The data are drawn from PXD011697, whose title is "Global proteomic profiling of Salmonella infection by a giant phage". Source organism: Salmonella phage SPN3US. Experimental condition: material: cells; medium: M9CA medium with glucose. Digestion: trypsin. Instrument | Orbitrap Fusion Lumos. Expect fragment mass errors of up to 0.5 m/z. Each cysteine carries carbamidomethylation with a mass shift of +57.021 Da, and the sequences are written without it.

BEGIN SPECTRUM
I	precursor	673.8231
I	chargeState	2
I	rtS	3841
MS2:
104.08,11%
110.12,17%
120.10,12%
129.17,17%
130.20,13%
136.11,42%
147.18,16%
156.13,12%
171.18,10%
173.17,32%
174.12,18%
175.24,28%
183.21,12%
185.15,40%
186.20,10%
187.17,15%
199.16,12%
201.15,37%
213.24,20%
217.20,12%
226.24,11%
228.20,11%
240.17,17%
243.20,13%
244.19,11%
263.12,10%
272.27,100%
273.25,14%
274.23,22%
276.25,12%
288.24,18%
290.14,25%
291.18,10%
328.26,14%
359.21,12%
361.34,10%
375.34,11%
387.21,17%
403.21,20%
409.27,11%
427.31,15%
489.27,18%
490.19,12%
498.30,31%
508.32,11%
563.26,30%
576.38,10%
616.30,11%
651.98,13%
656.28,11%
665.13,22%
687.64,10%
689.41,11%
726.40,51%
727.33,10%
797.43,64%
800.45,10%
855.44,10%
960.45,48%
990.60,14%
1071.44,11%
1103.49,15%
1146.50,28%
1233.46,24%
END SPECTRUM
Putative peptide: ISGEYAYGW(+31.99)LR
ID confidence: 0.90
Molecular formula: C62H87N15O19
Precursor mass error: +1.0 ppm
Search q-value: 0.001
Peak assignments: 175.24 is y1; 288.24 is y2; 563.26 is y4; 726.40 is y5; 797.43 is y6; 960.45 is y7; 1146.50 is y9; 1233.46 is y10; 201.15 is b2; 387.21 is b4; 489.27 is y3-17; 183.21 is b2-18; 240.17 is b3-18; 173.17 is a2; 359.21 is a4; 665.13 is parent-18(2+); 136.11 is immonium Y; 727.33 is y5+i